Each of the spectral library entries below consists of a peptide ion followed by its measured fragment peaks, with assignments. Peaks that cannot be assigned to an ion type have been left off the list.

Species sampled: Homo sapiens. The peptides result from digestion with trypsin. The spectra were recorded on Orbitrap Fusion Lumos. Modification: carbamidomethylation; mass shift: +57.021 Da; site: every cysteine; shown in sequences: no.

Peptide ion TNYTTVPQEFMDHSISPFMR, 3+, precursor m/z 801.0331
BEGIN PEAKS
1721.774/144 "y(14)"
1497.647/119 "y(12) M+1"
1496.646/115 "y(12)"
1368.617/172 "y(11) M+1"
1367.624/151 "y(11)"
1089.513/221 "y(9)"
974.479/262 "y(8)"
861.392/1000 "y(14)²⁺"
837.430/199 "y(7)"
637.305/174 "y(5)"
563.252/104 "b(5)-H2O"
550.287/188 "y(4)"
462.196/95 "b(4)-H2O"
379.158/124 "b(3)"
355.161/293 "internal PQE"
258.108/104 "internal QE"
226.118/258 "internal PQ"
216.097/576 "b(2)"
185.091/94 "internal SP"
175.119/148 "y(1)"
END PEAKS
How sure: 99%

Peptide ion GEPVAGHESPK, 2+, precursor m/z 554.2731
BEGIN PEAKS
921.483/517 "y(9)"
824.434/149 "y(8)"
725.360/857 "y(7)"
654.326/200 "y(6)"
461.244/1000 "y(9)²⁺"
452.733/118 "y(9)-NH3²⁺"
284.122/74 "b(3)"
244.166/183 "y(2)"
197.128/227 "internal PV"
187.071/117 "b(2)"
169.133/417 "internal PV-CO"
159.076/228 "a(2)"
129.102/415 "y(1)-H2O"
END PEAKS
How sure: 99%